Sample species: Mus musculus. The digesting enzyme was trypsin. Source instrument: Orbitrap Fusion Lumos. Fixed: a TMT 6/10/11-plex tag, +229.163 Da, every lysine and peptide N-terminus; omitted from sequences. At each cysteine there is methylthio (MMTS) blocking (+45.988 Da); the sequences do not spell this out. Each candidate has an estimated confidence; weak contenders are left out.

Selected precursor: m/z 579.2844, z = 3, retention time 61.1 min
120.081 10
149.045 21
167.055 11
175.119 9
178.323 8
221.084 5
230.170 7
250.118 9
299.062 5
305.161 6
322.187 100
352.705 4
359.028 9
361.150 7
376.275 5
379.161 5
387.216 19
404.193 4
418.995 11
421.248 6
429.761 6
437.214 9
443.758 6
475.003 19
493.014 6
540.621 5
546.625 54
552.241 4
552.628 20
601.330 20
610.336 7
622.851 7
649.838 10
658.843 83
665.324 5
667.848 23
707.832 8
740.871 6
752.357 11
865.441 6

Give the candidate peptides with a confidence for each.
1. FNRGS[Phospho]LSLDDFR (prob. 0.99)

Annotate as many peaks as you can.
175.119 = y1; 322.187 = y2; 437.214 = y3; 552.241 = y4; 665.324 = y5; 752.357 = y6; 865.441 = y7; 352.705 = b4 2+; 707.832 = b10 2+; 305.161 = y2-NH3; 387.216 = b5-H3PO4 2+; 443.758 = b6-H3PO4 2+; 601.330 = b9-H3PO4 2+; 658.843 = b10-H3PO4 2+; 546.625 = precursor-H3PO4 3+; 120.081 = imm. F; 230.170 = intact tag

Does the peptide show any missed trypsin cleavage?
1 missed, following R3.

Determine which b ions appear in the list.
b4 and b10.